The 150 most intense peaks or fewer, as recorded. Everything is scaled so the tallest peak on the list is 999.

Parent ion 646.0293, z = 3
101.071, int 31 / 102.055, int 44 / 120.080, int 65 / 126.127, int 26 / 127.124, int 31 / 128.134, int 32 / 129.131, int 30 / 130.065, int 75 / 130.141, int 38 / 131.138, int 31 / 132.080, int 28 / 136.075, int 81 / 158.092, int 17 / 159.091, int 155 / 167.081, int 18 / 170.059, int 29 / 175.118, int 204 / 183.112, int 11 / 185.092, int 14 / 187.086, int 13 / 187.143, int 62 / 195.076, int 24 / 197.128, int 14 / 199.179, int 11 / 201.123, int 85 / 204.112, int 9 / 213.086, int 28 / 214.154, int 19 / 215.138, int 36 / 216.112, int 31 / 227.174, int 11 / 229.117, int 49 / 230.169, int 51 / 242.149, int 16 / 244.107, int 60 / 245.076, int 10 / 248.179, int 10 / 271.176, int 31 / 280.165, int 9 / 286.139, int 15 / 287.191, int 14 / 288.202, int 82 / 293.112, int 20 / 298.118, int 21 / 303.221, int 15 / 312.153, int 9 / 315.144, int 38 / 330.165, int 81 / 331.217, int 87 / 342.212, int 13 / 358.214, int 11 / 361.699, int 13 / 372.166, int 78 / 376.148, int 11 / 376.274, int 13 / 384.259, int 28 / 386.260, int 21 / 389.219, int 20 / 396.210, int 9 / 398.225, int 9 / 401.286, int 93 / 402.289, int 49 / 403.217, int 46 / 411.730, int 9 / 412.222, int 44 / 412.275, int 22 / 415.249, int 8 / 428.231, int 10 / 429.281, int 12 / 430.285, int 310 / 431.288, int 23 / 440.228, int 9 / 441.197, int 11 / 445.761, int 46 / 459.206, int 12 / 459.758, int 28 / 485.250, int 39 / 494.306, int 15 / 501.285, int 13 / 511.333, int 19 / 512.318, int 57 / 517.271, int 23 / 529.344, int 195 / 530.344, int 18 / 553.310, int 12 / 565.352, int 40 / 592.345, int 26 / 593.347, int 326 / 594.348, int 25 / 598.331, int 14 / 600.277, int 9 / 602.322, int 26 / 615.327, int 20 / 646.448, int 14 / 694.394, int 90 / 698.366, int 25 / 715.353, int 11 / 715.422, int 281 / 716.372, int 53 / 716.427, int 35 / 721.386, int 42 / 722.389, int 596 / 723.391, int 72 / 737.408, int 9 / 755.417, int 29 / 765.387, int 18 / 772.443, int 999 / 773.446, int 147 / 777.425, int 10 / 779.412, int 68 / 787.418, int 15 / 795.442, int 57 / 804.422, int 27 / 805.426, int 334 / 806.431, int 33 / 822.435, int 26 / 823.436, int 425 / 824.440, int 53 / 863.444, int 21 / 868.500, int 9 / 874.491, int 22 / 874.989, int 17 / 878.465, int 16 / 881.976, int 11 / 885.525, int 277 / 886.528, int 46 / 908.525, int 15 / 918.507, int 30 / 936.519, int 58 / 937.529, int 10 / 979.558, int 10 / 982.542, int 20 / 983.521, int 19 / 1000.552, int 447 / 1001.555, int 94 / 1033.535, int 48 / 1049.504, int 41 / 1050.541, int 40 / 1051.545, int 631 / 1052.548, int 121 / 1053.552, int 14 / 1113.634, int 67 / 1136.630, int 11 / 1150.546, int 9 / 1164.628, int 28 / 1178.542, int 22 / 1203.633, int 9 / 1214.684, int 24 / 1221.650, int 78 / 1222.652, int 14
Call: [TMT6plex]-TVYETLDIGWQLLR
Match probability: 0.99
Next best: none
PTMs: a TMT 6/10/11-plex tag on the N-terminus | Formula: C87[13C]4H143N20[15N]O25 | Precursor mass error: -0.4 ppm | Matched intensity: 85% | Protein: V-type proton ATPase subunit B, brain isoform (PGM1, A0ABI7ZMF7) | Protein's organism: Felis catus | Neutral mass: 1935.066 Da | Stretches of unproven order: none
Labelled peaks:
772.443,y6
1051.545,b7
722.389,b4
1000.552,y8
823.436,b5
805.426,b5-H2O
593.347,b3
430.285,b2
715.422,y5
885.525,y7
175.118,y1
529.344,y4
159.091,immonium W
773.446,y6 isotope
1052.548,b7 isotope
1001.555,y8 isotope
401.286,y3
694.394,a4
331.217,b1
201.123,internal LD-CO
288.202,y2
330.165,internal TLD
136.075,immonium Y
1221.650,b9
372.166,internal GWQ
723.391,b4 isotope
1113.634,y9
187.143,internal TL-CO
244.107,internal GW
936.519,b6
512.318,y4-NH3
795.442,a5
824.440,b5 isotope
230.169,tag ion
402.289,y3 isotope
229.117,internal LD
1033.535,b7-H2O
886.528,y7 isotope
102.055,immonium E
565.352,a3
485.250,internal IGWQ
130.141,reporter ion
315.144,internal WQ
215.138,internal TL
716.427,y5 isotope
806.431,b5-H2O isotope
128.134,reporter ion
101.071,immonium Q
216.112,internal GW-CO
131.138,reporter ion
127.124,reporter ion
271.176,y2-NH3
129.131,reporter ion
918.507,b6-H2O
755.417,y6-NH3
384.259,y3-NH3
1164.628,b8
126.127,reporter ion
594.348,b3 isotope
1214.684,y10
431.288,b2 isotope
412.275,b2-H2O
293.112,internal YE
982.542,y8-H2O
214.154,internal QL-CO
983.521,y8-NH3
511.333,y4-H2O
530.344,y4 isotope
158.092,y1-NH3
242.149,internal QL
303.221,a1
908.525,a6
286.139,internal DIG
1222.652,b9 isotope
197.128,internal TL-H2O
1053.552,b7 2nd isotope
459.206,internal ETLD
1136.630,a8
227.174,internal LL
358.214,y5++
199.179,internal LL-CO
428.231,internal WQL
937.529,b6 isotope
1203.633,b9-H2O
868.500,y7-NH3
312.153,internal TLD-H2O

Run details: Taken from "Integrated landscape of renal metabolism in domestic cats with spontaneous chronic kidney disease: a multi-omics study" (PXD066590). This sample is of Felis catus origin. Sample conditions: material: kidney cortex. enzyme=trypsin. What were the spectra measured on? Orbitrap Fusion Lumos.